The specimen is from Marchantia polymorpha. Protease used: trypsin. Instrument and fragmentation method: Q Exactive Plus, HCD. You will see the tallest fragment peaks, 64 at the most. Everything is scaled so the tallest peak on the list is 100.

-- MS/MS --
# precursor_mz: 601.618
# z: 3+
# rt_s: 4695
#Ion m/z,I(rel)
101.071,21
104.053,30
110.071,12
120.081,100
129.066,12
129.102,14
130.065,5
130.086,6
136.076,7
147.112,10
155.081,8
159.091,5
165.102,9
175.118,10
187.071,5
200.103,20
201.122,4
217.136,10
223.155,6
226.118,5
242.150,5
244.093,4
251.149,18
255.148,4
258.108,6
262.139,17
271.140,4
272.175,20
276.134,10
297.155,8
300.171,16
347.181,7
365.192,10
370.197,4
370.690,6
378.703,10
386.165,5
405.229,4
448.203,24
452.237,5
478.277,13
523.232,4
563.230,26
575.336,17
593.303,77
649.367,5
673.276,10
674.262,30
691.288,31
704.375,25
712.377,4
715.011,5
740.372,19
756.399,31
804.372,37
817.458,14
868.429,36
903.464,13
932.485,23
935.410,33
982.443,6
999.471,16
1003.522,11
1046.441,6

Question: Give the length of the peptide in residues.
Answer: 15 residues long.

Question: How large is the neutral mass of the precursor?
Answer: Neutral mass = 3 × (m/z − 1.00728) = 1801.832 Da.

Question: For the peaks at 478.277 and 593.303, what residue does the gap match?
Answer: Gap 115.026: aspartate (D), residue mass 115.027.

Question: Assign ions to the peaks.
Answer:
mz,ion
147.112,y1 +K
262.139,y2 +D
448.203,y4 +GE
563.230,y5 +D
691.288,y6 +Q
804.372,y7 +I
935.410,y8 +M
251.149,b2 +HL
365.192,b3 +N
478.277,b4 +L
593.303,b5 +D
297.155,b5++
740.372,b6 +F
370.690,b6++
868.429,b7 +Q
999.471,b8 +M
129.102,y1-H2O
130.086,y1-NH3
673.276,y6-H2O
674.262,y6-NH3
1046.441,y9-NH3
523.232,y9-H2O++
347.181,b3-H2O
982.443,b8-NH3
223.155,a2
712.377,a6
187.071,int. GE
242.150,int. IQ
244.093,int. QD
276.134,int. FQ
101.071,imm(Q)
104.053,imm(M)
110.071,imm(H)
120.081,imm(F)

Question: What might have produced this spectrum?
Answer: HLNLDFQMIQDGEDK (prob. 0.99)

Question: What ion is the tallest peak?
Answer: The annotation at m/z 120.081 is imm(F), which stands for the immonium ion of phenylalanine.

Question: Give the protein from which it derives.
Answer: Large ribosomal subunit protein uL6 alpha-beta domain-containing protein (AXG93_1913s1940, A0A176WLA8), residues 40 to 54.

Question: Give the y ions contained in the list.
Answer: y1, y2, y4, y5, y6, y7 and y8.

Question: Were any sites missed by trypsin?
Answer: Count: 0.